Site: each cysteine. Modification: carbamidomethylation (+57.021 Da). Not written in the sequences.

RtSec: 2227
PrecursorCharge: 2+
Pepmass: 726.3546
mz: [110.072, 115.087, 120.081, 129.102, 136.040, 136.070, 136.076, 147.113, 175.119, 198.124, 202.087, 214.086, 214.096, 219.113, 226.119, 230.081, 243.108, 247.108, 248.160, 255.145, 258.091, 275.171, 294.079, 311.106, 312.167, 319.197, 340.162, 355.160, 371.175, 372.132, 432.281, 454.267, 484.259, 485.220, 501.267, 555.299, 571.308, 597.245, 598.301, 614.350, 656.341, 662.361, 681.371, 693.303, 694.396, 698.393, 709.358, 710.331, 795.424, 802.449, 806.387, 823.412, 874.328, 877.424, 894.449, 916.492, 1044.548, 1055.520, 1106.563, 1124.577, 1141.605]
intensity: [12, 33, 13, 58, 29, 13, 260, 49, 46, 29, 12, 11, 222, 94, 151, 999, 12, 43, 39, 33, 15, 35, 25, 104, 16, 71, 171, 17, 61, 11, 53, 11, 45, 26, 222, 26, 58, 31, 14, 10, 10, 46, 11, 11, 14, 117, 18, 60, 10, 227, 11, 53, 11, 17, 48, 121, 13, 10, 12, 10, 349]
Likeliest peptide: YM[Oxidation]PQNPCIIATK (very strong)
Monoisotopic mass: 1450.6949 Da
Mass error: -0.1 ppm
Intensity explained: 43%
Order not shown by the fragments: Y1-M2, P6-I8
Ion assignments: y1 at 147.113, y2 at 248.160, y3 at 319.197, y4 at 432.281, y7 at 802.449, y8 at 916.492, y9 at 1044.548, y10 at 1141.605, y10²⁺ at 571.308, b2 at 311.106, y1-H2O at 129.102, y10-NH3 at 1124.577, b2-CH4SO at 247.108, int. PQN at 340.162, int. PCI at 371.175, int. NPC at 372.132, int. PCII at 484.259, int. NPCI at 485.220, int. PCIIA at 555.299, int. PQNPC at 597.245, int. PCIIAT at 656.341, int. PQNPCI at 710.331, Y immonium at 136.076

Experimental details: Digestion: trypsin. Fragmentation mode: HCD.